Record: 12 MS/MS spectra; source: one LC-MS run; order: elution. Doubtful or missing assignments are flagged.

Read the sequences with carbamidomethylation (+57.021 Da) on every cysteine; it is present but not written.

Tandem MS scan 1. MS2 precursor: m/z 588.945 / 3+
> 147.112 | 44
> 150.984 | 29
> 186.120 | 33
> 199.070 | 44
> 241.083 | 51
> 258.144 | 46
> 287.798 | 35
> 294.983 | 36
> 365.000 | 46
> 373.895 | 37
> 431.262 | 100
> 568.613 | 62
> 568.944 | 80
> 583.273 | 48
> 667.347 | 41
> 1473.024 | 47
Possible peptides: unassigned

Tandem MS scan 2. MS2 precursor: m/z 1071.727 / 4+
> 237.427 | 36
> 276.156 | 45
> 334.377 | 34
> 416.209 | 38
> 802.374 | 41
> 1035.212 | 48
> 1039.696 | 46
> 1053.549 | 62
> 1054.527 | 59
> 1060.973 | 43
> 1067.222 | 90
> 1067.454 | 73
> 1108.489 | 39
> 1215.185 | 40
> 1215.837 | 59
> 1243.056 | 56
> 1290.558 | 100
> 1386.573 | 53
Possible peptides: no peptide assigned

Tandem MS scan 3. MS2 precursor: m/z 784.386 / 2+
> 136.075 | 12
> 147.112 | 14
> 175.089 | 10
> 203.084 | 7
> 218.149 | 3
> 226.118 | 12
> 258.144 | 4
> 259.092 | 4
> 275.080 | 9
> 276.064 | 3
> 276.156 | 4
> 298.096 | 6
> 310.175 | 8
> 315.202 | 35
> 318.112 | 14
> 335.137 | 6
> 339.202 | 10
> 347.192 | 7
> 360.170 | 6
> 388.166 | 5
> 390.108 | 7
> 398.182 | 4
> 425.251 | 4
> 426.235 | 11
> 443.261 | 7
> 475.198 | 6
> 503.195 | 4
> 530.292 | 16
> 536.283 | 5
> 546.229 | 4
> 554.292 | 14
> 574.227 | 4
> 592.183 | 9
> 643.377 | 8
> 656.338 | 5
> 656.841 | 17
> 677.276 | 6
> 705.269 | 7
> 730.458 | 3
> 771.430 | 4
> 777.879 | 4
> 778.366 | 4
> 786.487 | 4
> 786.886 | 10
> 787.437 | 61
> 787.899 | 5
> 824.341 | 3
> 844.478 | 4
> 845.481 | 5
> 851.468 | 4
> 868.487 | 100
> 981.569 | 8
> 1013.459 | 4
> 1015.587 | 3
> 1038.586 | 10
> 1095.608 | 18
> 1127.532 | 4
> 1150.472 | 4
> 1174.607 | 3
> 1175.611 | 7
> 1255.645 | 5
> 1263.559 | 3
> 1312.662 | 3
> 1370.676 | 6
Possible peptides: unidentified

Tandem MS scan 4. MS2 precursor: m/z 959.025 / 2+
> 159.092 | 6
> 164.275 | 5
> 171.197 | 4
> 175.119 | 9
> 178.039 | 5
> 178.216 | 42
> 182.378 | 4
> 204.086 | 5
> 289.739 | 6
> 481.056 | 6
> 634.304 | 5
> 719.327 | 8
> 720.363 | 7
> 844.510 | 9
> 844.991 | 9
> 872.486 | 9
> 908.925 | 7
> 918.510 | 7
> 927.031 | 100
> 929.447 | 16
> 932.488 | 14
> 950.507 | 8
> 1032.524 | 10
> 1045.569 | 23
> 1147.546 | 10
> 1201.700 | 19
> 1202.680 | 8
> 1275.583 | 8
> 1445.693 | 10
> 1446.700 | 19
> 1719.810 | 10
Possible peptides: no reliable match

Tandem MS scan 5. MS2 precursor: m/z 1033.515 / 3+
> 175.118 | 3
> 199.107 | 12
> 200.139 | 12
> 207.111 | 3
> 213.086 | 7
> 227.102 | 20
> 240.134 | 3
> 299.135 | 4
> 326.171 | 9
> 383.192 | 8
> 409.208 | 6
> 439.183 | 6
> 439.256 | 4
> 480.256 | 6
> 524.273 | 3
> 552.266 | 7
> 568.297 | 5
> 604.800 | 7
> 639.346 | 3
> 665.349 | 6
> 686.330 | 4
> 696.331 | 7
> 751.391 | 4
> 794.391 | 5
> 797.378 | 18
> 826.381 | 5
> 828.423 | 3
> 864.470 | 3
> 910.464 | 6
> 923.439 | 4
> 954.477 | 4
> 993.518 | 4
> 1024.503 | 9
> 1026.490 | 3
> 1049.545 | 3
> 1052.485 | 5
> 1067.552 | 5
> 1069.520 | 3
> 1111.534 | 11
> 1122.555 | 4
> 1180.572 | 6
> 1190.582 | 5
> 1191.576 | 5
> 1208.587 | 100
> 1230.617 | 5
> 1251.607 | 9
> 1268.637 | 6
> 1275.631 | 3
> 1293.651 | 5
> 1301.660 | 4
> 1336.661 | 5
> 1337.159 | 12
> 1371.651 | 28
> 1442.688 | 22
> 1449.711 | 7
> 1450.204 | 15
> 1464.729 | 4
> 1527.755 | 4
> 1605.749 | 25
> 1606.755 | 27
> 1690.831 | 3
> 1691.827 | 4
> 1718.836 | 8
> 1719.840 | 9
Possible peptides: unassigned
Seems to contain ions of: AKPEPDILEEEKIYAYPSNITSETGFR/3 at m/z 1033.18, with y1 = 175.118, b2 = 200.139, y4 = 480.256, y6 = 696.331, y7 = 797.378, y8 = 910.464, y9 = 1024.503, y10 = 1111.534, y11 = 1208.587, b11 = 1251.607, y12 = 1371.651, y13 = 1442.688, y14 = 1605.749, y15 = 1718.836

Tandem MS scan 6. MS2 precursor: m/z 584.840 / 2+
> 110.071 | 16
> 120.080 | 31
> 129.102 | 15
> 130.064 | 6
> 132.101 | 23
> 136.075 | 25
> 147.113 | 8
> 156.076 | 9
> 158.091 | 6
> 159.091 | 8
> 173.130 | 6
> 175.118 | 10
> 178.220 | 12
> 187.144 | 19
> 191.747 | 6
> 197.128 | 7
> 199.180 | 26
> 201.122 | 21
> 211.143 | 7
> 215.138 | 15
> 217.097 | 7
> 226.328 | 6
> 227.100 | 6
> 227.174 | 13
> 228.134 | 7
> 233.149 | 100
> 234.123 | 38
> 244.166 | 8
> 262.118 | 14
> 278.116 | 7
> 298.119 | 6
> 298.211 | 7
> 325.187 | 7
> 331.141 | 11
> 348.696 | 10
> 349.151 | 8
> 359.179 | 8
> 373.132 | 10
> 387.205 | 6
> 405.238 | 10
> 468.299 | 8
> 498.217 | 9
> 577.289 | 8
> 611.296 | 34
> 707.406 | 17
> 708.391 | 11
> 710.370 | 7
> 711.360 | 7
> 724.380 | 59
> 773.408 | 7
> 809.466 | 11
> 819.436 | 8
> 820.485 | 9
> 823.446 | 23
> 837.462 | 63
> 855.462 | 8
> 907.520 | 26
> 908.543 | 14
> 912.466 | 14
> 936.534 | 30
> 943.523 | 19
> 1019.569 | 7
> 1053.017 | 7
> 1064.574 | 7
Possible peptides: none found

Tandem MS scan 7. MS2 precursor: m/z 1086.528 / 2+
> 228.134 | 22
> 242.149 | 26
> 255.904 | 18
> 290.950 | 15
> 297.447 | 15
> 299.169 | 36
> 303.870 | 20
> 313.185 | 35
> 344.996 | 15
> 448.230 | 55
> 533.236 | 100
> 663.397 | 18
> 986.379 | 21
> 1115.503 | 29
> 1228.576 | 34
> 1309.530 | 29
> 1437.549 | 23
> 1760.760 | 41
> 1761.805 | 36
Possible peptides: unknown

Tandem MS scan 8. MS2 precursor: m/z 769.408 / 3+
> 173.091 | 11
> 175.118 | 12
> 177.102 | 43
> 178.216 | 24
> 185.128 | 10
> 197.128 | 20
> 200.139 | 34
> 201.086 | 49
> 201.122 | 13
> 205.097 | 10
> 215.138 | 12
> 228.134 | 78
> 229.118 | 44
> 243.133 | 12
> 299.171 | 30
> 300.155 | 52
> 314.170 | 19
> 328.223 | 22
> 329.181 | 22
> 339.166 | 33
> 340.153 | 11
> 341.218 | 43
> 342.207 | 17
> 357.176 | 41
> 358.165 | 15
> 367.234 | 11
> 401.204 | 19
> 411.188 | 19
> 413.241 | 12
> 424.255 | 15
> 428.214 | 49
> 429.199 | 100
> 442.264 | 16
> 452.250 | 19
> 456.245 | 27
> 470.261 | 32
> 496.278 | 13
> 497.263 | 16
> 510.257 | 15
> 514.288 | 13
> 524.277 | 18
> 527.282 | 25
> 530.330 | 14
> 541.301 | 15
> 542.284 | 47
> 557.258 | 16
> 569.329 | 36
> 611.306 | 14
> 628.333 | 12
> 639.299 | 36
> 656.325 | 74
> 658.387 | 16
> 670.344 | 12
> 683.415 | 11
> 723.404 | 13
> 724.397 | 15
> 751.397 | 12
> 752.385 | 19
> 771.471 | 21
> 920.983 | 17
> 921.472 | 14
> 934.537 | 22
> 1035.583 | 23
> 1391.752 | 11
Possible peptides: no peptide assigned

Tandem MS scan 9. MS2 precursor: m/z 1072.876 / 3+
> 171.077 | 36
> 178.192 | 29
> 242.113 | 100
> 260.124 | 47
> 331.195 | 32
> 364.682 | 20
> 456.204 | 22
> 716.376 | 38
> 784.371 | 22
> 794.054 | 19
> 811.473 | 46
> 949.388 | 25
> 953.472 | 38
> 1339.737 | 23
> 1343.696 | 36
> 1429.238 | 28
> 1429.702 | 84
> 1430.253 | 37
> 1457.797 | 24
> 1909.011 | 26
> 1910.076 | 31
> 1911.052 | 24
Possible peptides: unidentified

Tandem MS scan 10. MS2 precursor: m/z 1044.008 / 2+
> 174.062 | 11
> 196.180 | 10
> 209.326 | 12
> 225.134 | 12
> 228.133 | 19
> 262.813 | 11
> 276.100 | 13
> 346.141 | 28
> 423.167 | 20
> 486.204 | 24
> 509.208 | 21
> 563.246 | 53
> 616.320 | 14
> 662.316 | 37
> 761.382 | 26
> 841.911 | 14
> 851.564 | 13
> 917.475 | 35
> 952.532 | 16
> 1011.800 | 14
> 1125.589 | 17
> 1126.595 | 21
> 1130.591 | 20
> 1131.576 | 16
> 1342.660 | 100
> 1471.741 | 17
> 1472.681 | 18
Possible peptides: unknown

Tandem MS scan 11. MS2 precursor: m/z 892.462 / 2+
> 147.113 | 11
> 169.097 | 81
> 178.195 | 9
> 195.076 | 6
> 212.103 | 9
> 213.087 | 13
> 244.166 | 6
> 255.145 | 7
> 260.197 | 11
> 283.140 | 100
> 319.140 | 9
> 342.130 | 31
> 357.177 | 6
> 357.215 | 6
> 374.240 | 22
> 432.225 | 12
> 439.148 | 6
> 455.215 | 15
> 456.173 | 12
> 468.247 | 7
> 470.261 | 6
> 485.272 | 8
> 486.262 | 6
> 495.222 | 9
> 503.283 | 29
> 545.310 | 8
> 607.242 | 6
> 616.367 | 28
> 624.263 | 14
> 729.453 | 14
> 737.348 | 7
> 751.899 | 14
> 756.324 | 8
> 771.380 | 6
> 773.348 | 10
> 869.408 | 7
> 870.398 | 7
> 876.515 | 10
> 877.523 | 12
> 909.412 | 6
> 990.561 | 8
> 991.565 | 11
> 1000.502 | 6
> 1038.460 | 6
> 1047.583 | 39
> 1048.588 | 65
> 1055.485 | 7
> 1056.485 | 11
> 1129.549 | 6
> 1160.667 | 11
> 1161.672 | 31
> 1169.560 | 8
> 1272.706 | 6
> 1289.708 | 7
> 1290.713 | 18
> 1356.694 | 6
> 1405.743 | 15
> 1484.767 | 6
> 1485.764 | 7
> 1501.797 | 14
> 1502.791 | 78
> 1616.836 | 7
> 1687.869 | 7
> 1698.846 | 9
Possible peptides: no reliable match

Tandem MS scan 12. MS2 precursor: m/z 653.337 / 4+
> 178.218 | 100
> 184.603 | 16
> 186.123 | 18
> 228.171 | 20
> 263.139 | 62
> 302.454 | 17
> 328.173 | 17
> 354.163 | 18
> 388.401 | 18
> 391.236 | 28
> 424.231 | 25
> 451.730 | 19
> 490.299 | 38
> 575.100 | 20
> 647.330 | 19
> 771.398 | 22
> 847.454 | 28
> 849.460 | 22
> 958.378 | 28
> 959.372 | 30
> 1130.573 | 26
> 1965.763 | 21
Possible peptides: not identified

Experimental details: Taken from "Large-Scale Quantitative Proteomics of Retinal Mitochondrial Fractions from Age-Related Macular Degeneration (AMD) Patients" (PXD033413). This sample is of Homo sapiens origin. Experimental condition: material: retinal pigment epithelium, organelle-enriched fraction; clinical group: early AMD (Minnesota Grading System stage 2). The enzyme used for digestion was trypsin. The experiment used Orbitrap Fusion Lumos as its mass spectrometer.